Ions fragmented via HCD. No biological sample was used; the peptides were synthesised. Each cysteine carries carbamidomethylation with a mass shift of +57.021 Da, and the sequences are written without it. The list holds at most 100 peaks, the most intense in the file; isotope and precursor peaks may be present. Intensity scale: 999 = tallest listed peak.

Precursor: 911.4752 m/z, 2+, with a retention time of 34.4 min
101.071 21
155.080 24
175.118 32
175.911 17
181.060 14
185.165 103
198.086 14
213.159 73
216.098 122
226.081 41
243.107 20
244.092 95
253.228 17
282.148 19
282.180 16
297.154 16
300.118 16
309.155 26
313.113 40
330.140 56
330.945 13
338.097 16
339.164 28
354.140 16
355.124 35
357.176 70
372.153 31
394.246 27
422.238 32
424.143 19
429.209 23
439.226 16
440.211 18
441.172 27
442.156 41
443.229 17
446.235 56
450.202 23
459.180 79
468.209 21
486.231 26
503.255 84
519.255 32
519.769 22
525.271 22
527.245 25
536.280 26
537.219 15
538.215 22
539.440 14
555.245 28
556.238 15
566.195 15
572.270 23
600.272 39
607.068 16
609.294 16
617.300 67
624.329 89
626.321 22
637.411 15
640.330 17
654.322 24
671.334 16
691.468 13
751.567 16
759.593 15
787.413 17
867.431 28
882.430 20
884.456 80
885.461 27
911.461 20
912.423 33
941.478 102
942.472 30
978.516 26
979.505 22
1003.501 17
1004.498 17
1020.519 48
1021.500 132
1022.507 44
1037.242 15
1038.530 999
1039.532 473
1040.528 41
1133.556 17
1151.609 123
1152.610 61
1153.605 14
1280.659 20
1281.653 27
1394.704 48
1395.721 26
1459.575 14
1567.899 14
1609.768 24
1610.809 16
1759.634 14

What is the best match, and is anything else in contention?
LVSQNELPGPGLNGPSSR
Confidence in the match: 99%
Other possibilities: none in contention

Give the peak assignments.
- y1+, 175.118
- y4+, 446.235
- y5+, 503.255
- y6+, 617.300
- y8+, 787.413
- y9+, 884.456
- y10+, 941.478
- y11+, 1038.530
- y11++, 519.769
- y12+, 1151.609
- y13+, 1280.659
- y14+, 1394.704
- b2+, 213.159
- b6+, 671.334
- y4-NH3+, 429.209
- y5-NH3+, 486.231
- y6-NH3+, 600.272
- y9-NH3+, 867.431
- y11-H2O+, 1020.519
- y11-NH3+, 1021.500
- b3-H2O+, 282.180
- b5-NH3+, 525.271
- a2+, 185.165
- int(PG), 155.080
- int(SQ-H2O), 198.086
- int(SQ), 216.098
- int(NE-H2O), 226.081
- int(QN), 243.107
- int(NE), 244.092
- int(PGPG), 309.155
- int(SQN), 330.140
- int(NEL-H2O), 339.164
- int(QNE-H2O), 354.140
- int(NEL), 357.176
- int(QNE), 372.153
- int(PGPGL), 422.238
- int(PGLNG), 439.226
- int(SQNE), 459.180
- int(PGPGLN), 536.280
- immonium Q, 101.071
- y9+ 13C, 885.461
- y11-NH3+ 13C, 1022.507
- y11+ 13C, 1039.532
- y11+ 13C2, 1040.528
- y12+ 13C, 1152.610
- y12+ 13C2, 1153.605
- y13+ 13C, 1281.653

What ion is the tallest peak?
m/z: 1038.530 | Ion: y11+ | Description: the last 11 residues (PGPGLNGPSSR), charge 1+

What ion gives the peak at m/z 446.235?
m/z 446.235 represents y4+, namely the last 4 residues (PSSR), charge 1+.

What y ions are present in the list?
y1, y4, y5, y6, y8, y9, y10, y11, y12, y13 and y14.

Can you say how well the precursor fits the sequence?
The theoretical value, m/z 911.4763, yields a relative error of -1.2 ppm.